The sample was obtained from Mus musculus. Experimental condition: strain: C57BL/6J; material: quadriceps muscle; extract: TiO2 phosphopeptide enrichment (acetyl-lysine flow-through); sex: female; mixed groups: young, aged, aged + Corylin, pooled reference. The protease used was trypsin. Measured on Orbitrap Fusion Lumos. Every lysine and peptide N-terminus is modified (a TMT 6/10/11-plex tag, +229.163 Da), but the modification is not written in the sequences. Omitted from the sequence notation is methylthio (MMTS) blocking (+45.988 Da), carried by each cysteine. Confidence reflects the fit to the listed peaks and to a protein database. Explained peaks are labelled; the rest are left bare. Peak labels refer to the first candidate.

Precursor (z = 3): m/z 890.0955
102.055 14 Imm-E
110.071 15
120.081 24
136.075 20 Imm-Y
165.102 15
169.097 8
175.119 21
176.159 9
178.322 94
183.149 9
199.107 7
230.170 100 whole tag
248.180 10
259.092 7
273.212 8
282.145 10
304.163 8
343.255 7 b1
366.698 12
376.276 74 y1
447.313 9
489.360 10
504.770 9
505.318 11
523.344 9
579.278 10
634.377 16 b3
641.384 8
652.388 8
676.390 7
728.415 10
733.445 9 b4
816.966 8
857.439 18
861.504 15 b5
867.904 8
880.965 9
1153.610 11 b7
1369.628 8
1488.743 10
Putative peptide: LYQVQYEM[+15.9949]PLCDQDSTSK
Reliability: 90%
Modified residues: oxidation on M8
Molecular formula: C109[13C]8H184N24[15N]2O38S3
Monoisotopic mass: 2667.2636 Da
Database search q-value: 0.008
Protein match: Synaptophysin-like protein 2 (Sypl2, O89104)
Protein positions: 86-103
Taxon: Mus musculus
Observed mass: 2667.265 Da
Residues whose order the peaks leave open: Y2-Q3, Y6-E7, M8-S17